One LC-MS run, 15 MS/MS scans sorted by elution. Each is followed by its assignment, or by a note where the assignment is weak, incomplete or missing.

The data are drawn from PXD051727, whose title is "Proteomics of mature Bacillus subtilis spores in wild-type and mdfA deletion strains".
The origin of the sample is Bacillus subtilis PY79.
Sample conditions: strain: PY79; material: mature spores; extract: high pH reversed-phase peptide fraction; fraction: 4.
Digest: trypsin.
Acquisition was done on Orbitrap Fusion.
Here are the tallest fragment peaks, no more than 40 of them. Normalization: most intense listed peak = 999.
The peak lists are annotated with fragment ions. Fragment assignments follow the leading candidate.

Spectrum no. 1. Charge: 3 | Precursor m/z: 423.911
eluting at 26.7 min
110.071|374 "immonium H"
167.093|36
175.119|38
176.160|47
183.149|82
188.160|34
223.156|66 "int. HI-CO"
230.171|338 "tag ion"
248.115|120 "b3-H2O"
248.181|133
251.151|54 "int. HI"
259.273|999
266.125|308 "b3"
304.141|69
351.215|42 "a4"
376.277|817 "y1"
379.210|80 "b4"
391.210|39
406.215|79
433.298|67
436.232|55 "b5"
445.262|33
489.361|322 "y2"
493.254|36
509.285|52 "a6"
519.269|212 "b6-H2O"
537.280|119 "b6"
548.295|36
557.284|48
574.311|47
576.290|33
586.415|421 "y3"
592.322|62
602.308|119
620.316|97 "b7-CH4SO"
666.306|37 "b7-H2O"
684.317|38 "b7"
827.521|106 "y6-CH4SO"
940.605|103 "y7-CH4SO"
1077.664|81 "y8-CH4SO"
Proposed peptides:
  GAHIGTM(+15.99)PLK(+229.16) (near certain)
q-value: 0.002

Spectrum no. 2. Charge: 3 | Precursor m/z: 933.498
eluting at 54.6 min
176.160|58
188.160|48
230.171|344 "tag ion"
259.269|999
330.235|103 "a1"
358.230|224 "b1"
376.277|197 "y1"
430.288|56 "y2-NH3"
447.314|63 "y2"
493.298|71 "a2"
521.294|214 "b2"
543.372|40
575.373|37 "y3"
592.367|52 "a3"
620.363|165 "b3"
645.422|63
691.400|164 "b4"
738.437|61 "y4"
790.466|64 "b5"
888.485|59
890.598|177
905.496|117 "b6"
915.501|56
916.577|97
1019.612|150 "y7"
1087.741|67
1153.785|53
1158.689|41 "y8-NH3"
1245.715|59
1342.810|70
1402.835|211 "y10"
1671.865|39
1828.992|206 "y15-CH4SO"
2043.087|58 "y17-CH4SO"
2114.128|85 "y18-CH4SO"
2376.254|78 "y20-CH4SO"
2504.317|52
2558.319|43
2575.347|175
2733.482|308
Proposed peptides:
  (+229.16)-QYVAVDGGM(+15.99)NDNIRPALYQAK(+229.16) with an M+1 precursor (near certain)
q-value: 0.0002

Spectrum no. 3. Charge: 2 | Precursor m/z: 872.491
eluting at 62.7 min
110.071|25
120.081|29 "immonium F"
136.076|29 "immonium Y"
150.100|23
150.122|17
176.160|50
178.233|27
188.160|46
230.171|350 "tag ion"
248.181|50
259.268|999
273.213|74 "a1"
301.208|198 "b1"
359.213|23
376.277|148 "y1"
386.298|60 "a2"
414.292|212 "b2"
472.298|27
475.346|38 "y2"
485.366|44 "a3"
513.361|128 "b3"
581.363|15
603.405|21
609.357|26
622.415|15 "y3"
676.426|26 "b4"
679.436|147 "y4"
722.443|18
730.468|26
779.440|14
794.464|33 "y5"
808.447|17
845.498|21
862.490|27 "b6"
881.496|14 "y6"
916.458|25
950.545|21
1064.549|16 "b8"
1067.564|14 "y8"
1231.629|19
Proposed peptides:
  (+229.16)-ALVYGESDGFVK(+229.16) with an M+1 precursor (near certain)
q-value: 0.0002

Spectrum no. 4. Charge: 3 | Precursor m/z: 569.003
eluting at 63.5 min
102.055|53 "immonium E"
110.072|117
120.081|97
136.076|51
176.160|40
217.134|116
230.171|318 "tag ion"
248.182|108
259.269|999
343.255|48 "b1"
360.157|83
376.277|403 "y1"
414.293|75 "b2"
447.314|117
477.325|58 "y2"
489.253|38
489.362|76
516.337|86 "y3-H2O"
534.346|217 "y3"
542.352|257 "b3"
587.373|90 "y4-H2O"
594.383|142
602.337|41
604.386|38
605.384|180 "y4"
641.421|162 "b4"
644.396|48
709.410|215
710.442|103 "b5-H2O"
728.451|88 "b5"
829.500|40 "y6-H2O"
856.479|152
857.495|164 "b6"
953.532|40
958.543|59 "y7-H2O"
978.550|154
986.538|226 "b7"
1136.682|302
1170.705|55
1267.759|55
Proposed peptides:
  (+229.16)-LAQVSEEIAGTK(+229.16) with an M+1 precursor (near certain)
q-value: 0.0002

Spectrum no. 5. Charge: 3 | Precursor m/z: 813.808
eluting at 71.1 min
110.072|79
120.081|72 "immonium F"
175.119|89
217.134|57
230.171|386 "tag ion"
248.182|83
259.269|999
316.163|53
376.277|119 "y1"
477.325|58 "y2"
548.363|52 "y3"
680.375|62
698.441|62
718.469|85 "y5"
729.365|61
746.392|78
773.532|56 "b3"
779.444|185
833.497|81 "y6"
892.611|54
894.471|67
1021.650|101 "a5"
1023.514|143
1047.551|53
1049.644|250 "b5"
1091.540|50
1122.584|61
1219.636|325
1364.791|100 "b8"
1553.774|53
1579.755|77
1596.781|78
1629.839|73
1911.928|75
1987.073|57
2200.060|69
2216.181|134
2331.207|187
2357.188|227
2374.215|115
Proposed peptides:
  (+229.16)-K(+229.16)SVFEISDEIN(+0.98)GLATK(+229.16) (very likely)
  (+229.16)-K(+229.16)SVFEISDEINGLATK(+229.16) with an M+1 precursor (long shot)

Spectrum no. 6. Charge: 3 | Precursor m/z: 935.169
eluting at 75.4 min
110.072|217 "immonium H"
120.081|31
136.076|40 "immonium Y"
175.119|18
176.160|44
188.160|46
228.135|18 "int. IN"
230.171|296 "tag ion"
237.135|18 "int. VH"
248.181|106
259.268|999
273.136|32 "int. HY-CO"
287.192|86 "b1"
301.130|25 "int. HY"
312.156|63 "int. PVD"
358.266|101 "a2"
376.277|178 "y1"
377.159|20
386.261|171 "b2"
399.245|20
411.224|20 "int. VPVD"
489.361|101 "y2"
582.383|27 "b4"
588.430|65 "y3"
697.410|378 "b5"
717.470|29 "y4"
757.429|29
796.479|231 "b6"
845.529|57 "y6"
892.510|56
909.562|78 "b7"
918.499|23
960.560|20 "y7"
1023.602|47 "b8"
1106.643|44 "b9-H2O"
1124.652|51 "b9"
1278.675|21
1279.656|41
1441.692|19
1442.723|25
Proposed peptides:
  (+229.16)-GVPVDVINTVHYGTC(+57.02)N(+0.98)GAEVLK(+229.16) with an M+2 precursor (very likely)

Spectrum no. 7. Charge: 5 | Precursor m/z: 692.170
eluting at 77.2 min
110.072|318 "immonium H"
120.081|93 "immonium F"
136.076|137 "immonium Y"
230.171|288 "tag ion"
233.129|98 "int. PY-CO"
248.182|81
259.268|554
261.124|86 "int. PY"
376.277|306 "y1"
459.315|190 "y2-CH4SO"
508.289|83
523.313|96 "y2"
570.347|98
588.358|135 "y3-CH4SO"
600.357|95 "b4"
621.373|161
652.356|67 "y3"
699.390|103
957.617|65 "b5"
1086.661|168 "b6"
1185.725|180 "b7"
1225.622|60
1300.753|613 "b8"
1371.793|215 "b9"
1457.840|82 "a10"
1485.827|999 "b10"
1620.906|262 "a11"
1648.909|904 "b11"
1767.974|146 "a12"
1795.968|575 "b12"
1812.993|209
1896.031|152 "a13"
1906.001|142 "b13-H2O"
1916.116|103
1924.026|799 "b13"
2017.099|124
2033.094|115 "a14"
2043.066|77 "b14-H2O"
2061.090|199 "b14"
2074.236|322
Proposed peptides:
  (+229.16)-ALADK(+229.16)EVDANYFQHIPYLEQEM(+15.99)K(+229.16) with an M+1 precursor (near certain)
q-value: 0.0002

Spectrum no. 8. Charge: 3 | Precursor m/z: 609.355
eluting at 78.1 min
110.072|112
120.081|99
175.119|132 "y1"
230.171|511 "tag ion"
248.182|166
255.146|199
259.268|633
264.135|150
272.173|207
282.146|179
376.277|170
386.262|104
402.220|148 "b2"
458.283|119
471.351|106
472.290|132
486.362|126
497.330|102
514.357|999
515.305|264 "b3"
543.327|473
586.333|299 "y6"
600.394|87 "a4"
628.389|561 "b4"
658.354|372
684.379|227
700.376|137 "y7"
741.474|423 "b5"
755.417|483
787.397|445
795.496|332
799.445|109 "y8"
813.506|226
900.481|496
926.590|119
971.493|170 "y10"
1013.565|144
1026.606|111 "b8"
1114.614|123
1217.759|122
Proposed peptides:
  (+229.16)-GDLLLIGDVNPGGTVR with an M+1 precursor (near certain)
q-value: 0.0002

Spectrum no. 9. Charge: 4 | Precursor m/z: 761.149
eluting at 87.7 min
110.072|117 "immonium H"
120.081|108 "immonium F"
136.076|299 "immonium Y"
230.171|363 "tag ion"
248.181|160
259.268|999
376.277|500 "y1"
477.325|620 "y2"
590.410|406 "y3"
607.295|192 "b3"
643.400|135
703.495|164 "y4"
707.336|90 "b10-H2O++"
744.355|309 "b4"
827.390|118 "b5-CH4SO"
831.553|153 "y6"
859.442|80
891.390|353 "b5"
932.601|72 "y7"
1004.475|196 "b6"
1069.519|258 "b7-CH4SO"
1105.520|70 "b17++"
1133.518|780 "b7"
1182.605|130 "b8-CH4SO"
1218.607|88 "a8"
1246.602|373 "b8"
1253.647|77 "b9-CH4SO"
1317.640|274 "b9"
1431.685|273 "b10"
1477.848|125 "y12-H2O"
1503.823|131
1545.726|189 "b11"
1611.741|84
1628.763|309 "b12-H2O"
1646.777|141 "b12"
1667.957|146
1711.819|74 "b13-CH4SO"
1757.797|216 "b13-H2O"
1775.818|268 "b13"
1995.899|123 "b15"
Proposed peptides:
  (+229.16)-DFDHM(+15.99)LEIANNTEYGLTGALLTK(+229.16) with an M+1 precursor (near certain)
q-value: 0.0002

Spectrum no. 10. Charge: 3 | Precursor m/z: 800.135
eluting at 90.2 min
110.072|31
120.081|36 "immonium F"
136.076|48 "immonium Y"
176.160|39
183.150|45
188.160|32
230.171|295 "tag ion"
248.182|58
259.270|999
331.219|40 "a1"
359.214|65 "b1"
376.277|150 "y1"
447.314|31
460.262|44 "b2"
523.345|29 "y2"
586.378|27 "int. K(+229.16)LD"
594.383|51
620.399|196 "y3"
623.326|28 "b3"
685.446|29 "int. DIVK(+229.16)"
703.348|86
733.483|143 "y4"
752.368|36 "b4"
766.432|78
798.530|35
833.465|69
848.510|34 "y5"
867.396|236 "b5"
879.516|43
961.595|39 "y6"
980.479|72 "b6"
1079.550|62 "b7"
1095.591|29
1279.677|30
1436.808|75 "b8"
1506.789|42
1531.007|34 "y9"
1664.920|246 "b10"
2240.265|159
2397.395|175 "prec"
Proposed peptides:
  (+229.16)-ETYEDIVK(+229.16)LDLPFK(+229.16) with an M+1 precursor (near certain)
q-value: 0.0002

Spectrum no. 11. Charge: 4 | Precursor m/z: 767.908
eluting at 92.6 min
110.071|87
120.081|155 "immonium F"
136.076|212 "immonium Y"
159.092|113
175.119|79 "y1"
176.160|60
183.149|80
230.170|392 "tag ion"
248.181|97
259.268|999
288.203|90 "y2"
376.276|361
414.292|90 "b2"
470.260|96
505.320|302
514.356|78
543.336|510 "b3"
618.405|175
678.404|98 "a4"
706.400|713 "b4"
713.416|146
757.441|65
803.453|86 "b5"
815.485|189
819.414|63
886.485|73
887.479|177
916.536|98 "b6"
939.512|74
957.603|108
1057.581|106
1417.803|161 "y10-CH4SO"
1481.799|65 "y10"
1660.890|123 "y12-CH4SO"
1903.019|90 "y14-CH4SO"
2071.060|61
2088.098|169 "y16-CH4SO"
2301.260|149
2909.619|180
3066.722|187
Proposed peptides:
  (+229.16)-ALEYPLGQELQDK(+229.16)FENM(+15.99)GIEIR with an M+1 precursor (likely)
  (+229.16)-ALEYPLGQ(+0.98)ELQDK(+229.16)FENM(+15.99)GIEIR (long shot)
  (+229.16)-ALEYPLGQELQ(+0.98)DK(+229.16)FENM(+15.99)GIEIR (long shot)

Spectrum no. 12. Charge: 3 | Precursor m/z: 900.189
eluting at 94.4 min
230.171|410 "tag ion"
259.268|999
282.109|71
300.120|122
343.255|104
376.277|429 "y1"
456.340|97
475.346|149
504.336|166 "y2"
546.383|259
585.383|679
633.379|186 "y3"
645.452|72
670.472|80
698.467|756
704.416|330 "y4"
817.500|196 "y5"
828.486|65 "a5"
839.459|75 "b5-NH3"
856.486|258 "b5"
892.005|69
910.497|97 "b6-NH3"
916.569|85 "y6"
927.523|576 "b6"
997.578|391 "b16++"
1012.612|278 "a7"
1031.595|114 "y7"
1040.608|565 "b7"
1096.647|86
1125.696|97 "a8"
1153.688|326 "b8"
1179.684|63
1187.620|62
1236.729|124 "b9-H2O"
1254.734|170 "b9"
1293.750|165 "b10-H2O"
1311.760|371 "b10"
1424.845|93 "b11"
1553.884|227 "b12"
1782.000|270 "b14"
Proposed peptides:
  (+229.16)-REVQNAILTGIELDVLAEQK(+229.16) with an M+1 precursor (near certain)
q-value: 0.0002

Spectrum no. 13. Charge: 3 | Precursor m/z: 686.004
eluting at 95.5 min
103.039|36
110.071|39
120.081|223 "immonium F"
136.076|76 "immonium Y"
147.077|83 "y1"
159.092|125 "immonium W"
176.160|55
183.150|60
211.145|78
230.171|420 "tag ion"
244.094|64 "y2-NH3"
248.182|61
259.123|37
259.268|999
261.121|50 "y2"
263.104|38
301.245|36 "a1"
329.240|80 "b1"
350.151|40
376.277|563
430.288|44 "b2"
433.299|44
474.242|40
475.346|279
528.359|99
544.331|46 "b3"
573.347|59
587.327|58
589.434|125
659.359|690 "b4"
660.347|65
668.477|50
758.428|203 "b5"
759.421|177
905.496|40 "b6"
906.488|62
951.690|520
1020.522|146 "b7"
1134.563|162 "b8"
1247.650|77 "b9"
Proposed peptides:
  (+229.16)-VTNDVFN(+0.98)NIQYWANQ (very likely)
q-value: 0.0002

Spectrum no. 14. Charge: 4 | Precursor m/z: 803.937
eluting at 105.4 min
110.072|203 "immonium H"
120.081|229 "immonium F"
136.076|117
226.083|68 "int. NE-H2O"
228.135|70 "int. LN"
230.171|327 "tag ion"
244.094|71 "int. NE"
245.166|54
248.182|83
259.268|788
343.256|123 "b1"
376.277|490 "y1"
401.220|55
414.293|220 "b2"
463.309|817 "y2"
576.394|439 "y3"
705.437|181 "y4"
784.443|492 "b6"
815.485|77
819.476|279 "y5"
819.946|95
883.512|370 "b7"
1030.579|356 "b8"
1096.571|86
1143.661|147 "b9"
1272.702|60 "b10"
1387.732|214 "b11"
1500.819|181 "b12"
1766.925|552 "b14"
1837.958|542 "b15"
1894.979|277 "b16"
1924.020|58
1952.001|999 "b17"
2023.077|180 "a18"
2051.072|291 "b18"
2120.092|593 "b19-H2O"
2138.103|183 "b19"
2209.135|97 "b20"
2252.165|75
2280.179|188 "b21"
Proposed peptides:
  (+229.16)-LAPASDVFIEDLHEAGGVSAALNELSK(+229.16) with an M+1 precursor (near certain)
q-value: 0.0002

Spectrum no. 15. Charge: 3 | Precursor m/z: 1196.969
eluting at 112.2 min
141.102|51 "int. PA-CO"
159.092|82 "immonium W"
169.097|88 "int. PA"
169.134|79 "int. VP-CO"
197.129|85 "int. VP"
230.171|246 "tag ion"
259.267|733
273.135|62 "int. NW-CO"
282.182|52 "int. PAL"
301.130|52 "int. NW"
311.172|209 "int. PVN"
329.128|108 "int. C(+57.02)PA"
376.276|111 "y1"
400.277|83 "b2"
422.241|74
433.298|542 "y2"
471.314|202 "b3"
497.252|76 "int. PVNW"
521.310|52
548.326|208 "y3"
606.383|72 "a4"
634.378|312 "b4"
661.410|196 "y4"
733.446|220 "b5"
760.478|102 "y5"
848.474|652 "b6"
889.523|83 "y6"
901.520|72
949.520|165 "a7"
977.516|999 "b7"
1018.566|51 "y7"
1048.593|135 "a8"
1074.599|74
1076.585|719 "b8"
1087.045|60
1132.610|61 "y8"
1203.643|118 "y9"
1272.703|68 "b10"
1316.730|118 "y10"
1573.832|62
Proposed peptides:
  (+229.16)-GLAYVDEVPVNWC(+57.02)PALGTVLANEEVIDGK(+229.16) with an M+2 precursor (toss-up)
  (+229.16)-GLAYVDEVPVN(+0.98)WC(+57.02)PALGTVLANEEVIDGK(+229.16) with an M+1 precursor (toss-up)